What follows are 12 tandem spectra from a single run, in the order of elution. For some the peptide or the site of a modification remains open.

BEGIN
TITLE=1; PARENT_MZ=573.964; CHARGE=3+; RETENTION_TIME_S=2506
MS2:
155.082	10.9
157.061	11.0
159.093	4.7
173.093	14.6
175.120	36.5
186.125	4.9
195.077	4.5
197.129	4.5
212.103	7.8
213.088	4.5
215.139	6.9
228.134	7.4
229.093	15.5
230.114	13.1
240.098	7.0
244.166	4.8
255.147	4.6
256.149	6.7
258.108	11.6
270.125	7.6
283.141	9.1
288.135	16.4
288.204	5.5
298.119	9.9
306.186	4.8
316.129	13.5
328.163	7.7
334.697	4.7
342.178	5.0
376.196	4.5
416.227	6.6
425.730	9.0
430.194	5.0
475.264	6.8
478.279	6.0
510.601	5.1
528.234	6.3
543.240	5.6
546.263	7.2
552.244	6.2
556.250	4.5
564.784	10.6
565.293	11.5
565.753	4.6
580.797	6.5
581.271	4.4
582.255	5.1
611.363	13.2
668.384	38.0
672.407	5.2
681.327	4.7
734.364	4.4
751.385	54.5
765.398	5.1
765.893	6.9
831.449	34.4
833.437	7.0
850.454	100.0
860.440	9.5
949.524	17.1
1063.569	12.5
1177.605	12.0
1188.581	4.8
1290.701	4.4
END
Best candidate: ATQEINNVVSQHE[Dehydrated]LR [0.60]; else ATQEINNVVS[Dehydrated]QHELR [0.25]
The peaks do not settle the modification site.
Protein: ATP synthase subunit b, chloroplastic (atpF, Q8HTL5)
Explained peaks (best match):
ion	m/z
b2-H2O	155.082
b2	173.093
y1	175.120
internal TQ-H2O	212.103
internal IN	228.134
internal NN	229.093
internal TQ	230.114
internal QE-H2O	240.098
internal QE	258.108
b3-H2O	283.141
y2	288.204
internal NNV	328.163
internal INN	342.178
y6++	376.196
y7++	425.730
b4	430.194
y8++	475.264
y10-NH3++	580.797
y6-NH3	734.364
y6	751.385
y13-H2O++	765.398
y13-NH3++	765.893
y7-NH3	833.437
y7	850.454
precursor++	860.440
y8	949.524
y9	1063.569
y10	1177.605
y11	1290.701

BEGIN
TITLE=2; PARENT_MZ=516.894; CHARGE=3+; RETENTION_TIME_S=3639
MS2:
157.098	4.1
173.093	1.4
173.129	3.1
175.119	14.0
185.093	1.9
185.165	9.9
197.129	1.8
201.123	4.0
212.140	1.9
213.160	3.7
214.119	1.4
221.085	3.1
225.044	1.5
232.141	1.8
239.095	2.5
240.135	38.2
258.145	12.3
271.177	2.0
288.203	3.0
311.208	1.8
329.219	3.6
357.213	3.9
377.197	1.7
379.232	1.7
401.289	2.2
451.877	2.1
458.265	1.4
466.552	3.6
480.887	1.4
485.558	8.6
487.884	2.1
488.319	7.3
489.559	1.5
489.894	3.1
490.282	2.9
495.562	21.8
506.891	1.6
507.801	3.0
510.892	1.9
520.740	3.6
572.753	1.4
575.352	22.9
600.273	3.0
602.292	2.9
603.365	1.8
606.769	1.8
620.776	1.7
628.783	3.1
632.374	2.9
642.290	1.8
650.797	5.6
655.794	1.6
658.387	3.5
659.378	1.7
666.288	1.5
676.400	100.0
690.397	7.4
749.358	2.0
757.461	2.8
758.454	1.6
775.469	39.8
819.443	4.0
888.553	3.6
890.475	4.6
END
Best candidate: no reliable match

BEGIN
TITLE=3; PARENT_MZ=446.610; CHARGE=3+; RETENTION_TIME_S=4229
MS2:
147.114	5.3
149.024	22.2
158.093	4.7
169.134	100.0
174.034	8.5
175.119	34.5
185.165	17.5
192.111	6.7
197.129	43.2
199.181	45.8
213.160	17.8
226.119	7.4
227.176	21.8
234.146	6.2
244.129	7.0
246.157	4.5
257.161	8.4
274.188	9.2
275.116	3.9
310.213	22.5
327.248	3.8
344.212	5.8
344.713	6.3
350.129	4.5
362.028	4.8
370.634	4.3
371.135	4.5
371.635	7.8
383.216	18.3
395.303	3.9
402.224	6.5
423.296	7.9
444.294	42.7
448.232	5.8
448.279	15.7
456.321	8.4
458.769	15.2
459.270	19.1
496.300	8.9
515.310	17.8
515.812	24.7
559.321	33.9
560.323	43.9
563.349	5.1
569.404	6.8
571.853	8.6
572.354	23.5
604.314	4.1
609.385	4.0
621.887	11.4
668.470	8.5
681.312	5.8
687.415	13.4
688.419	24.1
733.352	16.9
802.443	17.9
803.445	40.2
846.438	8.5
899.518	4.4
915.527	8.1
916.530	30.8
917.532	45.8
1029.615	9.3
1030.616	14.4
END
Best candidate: PVLLLDKDGIVR [0.99]
Mods: none | Molecular formula: C61H108N16O17 | Protein: Photosystem II CP47 reaction center protein (psbB, P37255) | Specificity: one end was not made by the enzyme
Explained peaks:
ion	m/z
y1-NH3	158.093
a2	169.134
y1	175.119
b2	197.129
y2-NH3	257.161
y2	274.188
b3	310.213
y6++	344.212
a4	395.303
b4	423.296
y4	444.294
y5	559.321
y6	687.415
y7	802.443
y8	915.527

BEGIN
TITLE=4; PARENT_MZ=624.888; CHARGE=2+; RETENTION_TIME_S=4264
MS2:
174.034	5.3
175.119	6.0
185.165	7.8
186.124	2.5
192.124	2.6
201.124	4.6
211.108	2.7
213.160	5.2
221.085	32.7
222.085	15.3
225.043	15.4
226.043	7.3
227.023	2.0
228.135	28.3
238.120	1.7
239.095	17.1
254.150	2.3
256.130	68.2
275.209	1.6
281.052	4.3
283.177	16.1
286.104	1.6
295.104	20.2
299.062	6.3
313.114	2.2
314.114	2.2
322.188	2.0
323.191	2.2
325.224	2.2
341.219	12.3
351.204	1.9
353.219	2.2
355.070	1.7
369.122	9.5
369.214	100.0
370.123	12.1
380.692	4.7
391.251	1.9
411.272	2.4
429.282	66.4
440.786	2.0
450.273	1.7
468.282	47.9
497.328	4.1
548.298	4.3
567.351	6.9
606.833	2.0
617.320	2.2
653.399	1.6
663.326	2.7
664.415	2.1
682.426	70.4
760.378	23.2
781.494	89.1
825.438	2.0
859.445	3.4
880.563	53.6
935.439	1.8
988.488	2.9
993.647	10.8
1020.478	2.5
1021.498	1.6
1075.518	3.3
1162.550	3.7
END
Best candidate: [Formyl]-NILVVGPVPGKK [0.85]
Mods: formylation on the N-terminus | Molecular formula: C58H101N15O15 | Protein: Cytochrome f (petA, P23577)
Explained peaks:
ion	m/z
internal LV-CO	185.165
internal GK	186.124
internal LV	213.160
a2	228.135
b2-H2O	238.120
internal VGP	254.150
b2	256.130
y2	275.209
internal PGK	283.177
a3	341.219
b3-H2O	351.204
internal VVGP	353.219
b3	369.214
y8++	391.251
y4-H2O	411.272
y4	429.282
y9++	440.786
b4-H2O	450.273
b4	468.282
y10++	497.328
b5	567.351
y7	682.426
y8	781.494
y9	880.563
y10	993.647

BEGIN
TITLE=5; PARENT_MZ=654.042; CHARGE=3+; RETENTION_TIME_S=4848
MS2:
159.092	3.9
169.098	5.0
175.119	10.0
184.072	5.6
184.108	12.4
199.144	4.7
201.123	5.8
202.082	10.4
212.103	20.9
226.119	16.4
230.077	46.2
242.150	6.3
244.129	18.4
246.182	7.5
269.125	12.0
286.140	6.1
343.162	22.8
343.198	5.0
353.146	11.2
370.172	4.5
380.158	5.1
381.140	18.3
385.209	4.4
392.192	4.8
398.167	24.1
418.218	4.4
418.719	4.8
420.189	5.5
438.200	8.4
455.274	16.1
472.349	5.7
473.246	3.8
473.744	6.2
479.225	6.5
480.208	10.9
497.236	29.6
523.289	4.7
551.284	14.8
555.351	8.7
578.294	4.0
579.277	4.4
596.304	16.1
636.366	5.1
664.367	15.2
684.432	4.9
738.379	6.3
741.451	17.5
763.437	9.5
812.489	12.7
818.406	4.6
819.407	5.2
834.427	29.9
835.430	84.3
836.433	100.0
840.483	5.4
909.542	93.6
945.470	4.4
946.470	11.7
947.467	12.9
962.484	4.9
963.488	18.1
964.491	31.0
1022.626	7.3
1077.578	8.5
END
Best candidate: [Delta:H(2)C(2)]-ANGEVVVDKIPAGPDLIVK [0.70]
Explained peaks:
ion	m/z
a2	184.108
b2	212.103
internal PAG	226.119
y2	246.182
b3	269.125
internal GEV	286.140
internal VDK	343.198
a4	370.172
b4-H2O	380.158
b4-NH3	381.140
internal GEVV	385.209
b4	398.167
internal PAGPD	438.200
y9++	455.274
y4	472.349
b5-H2O	479.225
b5-NH3	480.208
b5	497.236
internal PAGPDL	551.284
b6-H2O	578.294
b6-NH3	579.277
b6	596.304
y6	684.432
y7	741.451
y8	812.489
y9	909.542
y10	1022.626

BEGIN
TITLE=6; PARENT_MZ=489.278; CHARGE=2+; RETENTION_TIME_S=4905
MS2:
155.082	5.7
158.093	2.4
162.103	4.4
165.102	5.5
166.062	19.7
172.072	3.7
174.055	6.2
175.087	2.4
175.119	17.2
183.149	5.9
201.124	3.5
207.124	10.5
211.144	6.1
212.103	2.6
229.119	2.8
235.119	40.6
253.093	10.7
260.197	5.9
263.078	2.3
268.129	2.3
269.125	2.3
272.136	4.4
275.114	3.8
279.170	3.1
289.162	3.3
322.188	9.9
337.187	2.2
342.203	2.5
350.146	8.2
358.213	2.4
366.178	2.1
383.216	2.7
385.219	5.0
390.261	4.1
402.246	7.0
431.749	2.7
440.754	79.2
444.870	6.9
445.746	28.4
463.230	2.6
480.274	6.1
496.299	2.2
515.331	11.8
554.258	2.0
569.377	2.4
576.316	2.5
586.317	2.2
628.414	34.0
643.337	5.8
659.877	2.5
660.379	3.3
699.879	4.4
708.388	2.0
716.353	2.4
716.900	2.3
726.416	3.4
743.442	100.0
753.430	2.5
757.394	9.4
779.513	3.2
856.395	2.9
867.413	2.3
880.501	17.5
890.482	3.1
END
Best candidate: PHDLLLNR [0.99]
Mods: none | Molecular formula: C43H72N14O12 | Protein: Photosystem I P700 chlorophyll a apoprotein A1 (psaA, P12154) | Specificity: one end was not made by the enzyme
Explained peaks:
ion	m/z
y1-NH3	158.093
y1	175.119
internal DL-CO	201.124
a2	207.124
internal DL	229.119
b2	235.119
internal HD	253.093
y2-NH3	272.136
y2	289.162
internal DLL	342.203
b3	350.146
internal HDL	366.178
y3-NH3	385.219
y3	402.246
y7-H2O++	431.749
y7++	440.754
b4	463.230
precursor-H2O++	480.274
y4	515.331
b5	576.316
y5	628.414
y6-NH3	726.416
y6	743.442
y7	880.501

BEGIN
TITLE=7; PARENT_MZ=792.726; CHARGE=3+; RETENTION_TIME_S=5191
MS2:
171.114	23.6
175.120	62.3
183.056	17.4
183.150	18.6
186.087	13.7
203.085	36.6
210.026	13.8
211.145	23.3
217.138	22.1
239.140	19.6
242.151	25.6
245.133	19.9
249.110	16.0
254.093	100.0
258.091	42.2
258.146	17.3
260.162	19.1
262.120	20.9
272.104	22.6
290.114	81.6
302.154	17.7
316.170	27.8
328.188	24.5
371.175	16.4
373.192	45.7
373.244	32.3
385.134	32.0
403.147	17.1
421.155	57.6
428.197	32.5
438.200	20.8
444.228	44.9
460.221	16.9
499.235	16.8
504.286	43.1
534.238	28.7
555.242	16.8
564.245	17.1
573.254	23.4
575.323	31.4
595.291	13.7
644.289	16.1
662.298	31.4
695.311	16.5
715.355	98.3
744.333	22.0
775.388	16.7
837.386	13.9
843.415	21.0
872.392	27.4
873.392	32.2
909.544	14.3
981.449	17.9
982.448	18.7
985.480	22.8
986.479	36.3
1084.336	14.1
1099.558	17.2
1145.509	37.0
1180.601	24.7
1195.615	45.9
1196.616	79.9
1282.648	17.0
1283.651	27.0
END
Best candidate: SHGGPTSAAASGLSPLIQYW[Dioxidation]TSR [0.40]
Explained peaks:
ion	m/z
y1	175.120
y4-NH3	564.245
b8	695.311
y5	744.333
b10	837.386
y6	872.392
b12	981.449
b12 isotope	982.448
y7	985.480
y9	1195.615
y10	1282.648

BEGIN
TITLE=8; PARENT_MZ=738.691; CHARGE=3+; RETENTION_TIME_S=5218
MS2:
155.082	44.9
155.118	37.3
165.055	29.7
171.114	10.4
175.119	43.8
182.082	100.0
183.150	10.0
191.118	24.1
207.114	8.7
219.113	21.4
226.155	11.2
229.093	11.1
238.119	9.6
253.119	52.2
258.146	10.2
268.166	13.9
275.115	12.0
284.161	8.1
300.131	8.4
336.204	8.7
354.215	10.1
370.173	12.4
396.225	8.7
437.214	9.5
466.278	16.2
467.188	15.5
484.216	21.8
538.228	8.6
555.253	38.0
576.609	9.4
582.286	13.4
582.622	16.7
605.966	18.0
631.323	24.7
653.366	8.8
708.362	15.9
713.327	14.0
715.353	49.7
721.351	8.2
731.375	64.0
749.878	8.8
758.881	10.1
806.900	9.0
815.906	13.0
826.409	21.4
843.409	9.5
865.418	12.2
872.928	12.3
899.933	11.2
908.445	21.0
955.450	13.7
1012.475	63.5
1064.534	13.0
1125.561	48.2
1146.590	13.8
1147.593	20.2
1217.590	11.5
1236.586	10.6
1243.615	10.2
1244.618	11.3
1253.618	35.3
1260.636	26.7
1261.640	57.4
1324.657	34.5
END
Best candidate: GPLQNLSDHLANPGTNNAFAY [0.90]
Mods: none | Molecular formula: C97H144N28O32 | Protein: Chlorophyll a-b binding protein, chloroplastic (LhcII-4, Q93VE0) | Specificity: one end was not made by the enzyme
Explained peaks:
ion	m/z
b2	155.082
y1	182.082
y2	253.119
b3	268.166
internal NNA	300.131
internal NPGT	370.173
b4	396.225
internal DHLA	437.214
internal PGTNN	484.216
internal PGTNNA	555.253
internal PLQNLS	653.366
b11	1146.590
b12-NH3	1243.615
b12-NH3 isotope	1244.618
b12	1260.636

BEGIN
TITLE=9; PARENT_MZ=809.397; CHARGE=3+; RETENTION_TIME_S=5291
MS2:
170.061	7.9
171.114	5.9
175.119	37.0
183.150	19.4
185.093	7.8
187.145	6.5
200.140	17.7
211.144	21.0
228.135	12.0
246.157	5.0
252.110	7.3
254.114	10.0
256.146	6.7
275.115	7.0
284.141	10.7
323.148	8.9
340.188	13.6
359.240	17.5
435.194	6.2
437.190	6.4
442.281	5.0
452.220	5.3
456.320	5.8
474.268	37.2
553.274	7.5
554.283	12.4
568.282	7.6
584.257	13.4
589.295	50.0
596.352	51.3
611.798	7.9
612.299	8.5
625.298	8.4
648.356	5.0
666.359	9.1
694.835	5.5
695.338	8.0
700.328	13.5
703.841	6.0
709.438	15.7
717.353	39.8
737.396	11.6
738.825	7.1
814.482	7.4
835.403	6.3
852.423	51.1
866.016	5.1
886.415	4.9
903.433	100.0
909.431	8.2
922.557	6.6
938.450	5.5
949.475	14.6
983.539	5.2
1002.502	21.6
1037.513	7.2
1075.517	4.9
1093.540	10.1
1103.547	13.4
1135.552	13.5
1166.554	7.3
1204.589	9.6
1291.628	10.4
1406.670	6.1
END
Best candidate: NLSTHLADPWSTTVWQN[Deamidated]DLAR [0.99]
Mods: deamidation on N17 | Molecular formula: C107H160N30O35 | Protein: Chlorophyll a-b binding protein, chloroplastic (LhcI-1, Q75VZ0)
Explained peaks:
ion	m/z
y1	175.119
a2	200.140
b2	228.135
y2	246.157
internal PW-CO	256.146
internal PW	284.141
y3	359.240
y7++	452.220
y4	474.268
b5	553.274
b10++	568.282
y5	589.295
b11++	611.798
b11++ isotope	612.299
b6	666.359
y6-NH3	700.328
b13-H2O++	703.841
y6	717.353
b7	737.396
b8-NH3	835.403
b8	852.423
y7-NH3	886.415
y7	903.433
b9	949.475
y8	1002.502
y9	1103.547
b10	1135.552
y10	1204.589
y11	1291.628
b13-H2O	1406.670

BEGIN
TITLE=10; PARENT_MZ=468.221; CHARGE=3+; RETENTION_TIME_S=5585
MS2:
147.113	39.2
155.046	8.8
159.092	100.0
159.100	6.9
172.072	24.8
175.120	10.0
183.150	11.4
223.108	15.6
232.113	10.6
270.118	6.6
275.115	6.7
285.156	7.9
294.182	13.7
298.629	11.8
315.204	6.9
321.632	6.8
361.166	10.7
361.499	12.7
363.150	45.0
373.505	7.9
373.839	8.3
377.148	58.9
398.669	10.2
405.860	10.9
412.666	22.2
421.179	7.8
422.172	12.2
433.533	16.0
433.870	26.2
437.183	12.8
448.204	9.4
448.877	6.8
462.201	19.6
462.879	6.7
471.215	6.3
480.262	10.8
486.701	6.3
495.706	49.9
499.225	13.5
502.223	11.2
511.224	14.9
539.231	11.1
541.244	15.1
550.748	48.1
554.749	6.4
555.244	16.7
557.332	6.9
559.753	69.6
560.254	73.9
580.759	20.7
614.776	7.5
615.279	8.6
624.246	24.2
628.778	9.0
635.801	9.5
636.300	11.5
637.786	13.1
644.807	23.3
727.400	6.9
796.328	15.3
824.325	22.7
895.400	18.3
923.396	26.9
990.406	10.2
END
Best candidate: NGIPFGEAVWFK and a calcium ion in place of two protons (+37.947 Da), position not fixed by the fragments [0.90]
Explained peaks:
ion	m/z
y1	147.113
b2-NH3	155.046
W immonium	159.092
b2	172.072
b3	285.156
y2	294.182
y9+++	373.505
y9+++ isotope	373.839
y3	480.262
y8-H2O++	502.223
y8++	511.224
y9-H2O++	550.748
y9++	559.753
y9++ isotope	560.254
y11-H2O++	635.801
y11-H2O++ isotope	636.300
y11++	644.807
a8	796.328
b8	824.325
a9	895.400
b9	923.396

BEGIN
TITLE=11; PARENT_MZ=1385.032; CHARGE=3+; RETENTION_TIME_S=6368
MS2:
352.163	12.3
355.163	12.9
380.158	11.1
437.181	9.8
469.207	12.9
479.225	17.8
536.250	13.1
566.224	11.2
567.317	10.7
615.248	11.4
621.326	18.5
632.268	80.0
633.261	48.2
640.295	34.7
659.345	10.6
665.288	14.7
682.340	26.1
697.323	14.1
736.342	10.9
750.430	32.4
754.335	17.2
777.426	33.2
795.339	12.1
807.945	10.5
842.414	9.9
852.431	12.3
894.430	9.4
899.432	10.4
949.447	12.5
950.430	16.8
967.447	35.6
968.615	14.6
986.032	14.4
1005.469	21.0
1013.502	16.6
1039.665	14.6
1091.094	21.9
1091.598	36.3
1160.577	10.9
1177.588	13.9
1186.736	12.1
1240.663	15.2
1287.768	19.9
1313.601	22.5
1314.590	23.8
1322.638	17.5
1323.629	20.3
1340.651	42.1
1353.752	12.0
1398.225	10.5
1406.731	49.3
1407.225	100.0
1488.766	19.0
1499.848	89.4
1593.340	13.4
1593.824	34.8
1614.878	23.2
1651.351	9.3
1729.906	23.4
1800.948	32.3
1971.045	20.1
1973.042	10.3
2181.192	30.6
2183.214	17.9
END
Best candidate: VNGGPAGEGLDPLYPGESFDPLGLADDPDTFAE[Dehydrated]LKVKEIK [0.20]; else VNGGPAGEGLDPLYPGESFDPLGLADDPDTFAELKVKE[Dehydrated]IK [0.20]
The peaks do not settle the modification site.
Explained peaks (best match):
ion	m/z
internal PAGE	355.163
b6-NH3	479.225
b7-NH3	536.250
internal PLGLAD	567.317
b8-NH3	665.288
y13++	750.430
y14++	807.945
b10	852.431
b11-H2O	949.447
b11-NH3	950.430
b11	967.447
y8	968.615
y18++	986.032
y9	1039.665
y20++	1091.094
y20++ isotope	1091.598
b13-NH3	1160.577
b13	1177.588
y10	1186.736
y11	1287.768
b14-H2O	1322.638
b14-NH3	1323.629
b14	1340.651
y26-H2O++	1398.225
y26++	1407.225
y27++	1488.766
y13	1499.848
y29++	1593.824
y14	1614.878
y30++	1651.351
y15	1729.906
y16	1800.948
y18	1971.045
y20	2181.192

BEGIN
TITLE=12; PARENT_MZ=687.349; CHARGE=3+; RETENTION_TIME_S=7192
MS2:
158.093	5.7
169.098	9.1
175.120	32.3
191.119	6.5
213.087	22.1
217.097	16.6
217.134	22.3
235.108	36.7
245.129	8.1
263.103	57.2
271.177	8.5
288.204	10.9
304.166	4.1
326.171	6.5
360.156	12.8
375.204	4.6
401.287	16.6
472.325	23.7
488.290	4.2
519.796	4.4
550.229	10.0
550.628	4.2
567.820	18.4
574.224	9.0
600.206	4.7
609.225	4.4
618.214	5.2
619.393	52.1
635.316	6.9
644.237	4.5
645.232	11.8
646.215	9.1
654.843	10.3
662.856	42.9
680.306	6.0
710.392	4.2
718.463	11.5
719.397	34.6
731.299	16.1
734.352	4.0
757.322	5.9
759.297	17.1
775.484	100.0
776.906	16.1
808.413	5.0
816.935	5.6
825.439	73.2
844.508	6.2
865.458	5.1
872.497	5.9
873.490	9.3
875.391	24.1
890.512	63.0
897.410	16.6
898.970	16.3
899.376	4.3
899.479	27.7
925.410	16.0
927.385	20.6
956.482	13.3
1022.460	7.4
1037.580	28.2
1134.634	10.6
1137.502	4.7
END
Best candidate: FDFPDIPAPFNGVFAILR plus an aluminium ion in place of three protons (+23.958 Da), site not determined [0.90]
Protein: Phytoene dehydrogenase (PDS, Q6J213)
Explained peaks:
ion	m/z
y1-NH3	158.093
internal PA	169.098
y1	175.120
internal FP-CO	217.134
a2	235.108
internal FP	245.129
b2	263.103
y2-NH3	271.177
y2	288.204
internal GVF	304.166
internal DFP	360.156
internal GVFA	375.204
y3	401.287
y4	472.325
a5	618.214
y5	619.393
b5	646.215
y6	718.463
a6	731.299
b6	759.297
y7	775.484
y15-H2O++	816.935
y8-NH3	872.497
y16++	899.479
b8	927.385

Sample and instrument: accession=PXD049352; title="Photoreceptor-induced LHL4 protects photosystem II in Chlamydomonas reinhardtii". The sample was prepared from Chlamydomonas reinhardtii. The protein sample was treated with trypsin for digestion. The instrument was Orbitrap Exploris 480.